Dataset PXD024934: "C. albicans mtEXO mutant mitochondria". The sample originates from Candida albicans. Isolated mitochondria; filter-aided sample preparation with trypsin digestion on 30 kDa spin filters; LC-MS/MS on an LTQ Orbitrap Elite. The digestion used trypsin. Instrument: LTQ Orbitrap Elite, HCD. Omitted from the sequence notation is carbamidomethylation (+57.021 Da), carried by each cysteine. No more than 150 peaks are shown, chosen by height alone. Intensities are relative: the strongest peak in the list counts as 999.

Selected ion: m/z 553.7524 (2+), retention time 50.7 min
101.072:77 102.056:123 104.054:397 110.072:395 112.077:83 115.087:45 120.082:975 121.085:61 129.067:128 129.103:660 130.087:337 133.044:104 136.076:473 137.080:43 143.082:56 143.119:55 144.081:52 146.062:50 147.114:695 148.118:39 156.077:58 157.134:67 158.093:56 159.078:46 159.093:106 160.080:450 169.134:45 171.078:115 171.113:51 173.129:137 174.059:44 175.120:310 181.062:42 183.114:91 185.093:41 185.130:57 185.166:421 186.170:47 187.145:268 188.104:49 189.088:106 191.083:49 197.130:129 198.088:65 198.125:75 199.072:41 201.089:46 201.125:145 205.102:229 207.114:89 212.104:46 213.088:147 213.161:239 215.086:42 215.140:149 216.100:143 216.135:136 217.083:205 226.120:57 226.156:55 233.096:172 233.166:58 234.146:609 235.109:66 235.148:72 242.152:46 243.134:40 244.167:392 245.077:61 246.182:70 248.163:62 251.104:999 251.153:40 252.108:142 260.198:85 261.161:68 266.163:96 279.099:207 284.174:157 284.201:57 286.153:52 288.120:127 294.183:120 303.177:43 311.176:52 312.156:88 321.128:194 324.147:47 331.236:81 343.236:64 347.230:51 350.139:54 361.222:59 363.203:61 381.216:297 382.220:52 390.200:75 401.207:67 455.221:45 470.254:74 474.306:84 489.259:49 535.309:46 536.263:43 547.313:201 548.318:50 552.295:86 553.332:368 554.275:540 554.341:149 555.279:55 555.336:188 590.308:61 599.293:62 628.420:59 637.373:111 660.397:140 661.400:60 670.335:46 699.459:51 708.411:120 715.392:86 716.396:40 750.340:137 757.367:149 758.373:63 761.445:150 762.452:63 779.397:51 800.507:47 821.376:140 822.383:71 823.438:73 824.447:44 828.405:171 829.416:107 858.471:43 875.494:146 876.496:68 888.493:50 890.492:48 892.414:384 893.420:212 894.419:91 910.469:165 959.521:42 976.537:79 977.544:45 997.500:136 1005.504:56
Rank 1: DYASAEWHK
How sure: very likely, 85%
Modifications: none | Calculated mass: 1105.4829 Da | Stretches of unproven order: D1-Y2
Peaks accounted for: imm(E) 102.056, imm(H) 110.072, y1-H2O 129.103, y1-NH3 130.087, imm(Y) 136.076, imm(Y) iso1 137.080, y1 147.114, y1 iso1 148.118, imm(W) 159.093, a2 251.104, a2 iso1 252.108, y2-H2O 266.163, b2 279.099, y2 284.174, internal SAE 288.120, b3 350.139, y3 470.254, y4 599.293, y5 670.335, y6 757.367, y6 iso1 758.373, y7 828.405, y7 iso1 829.416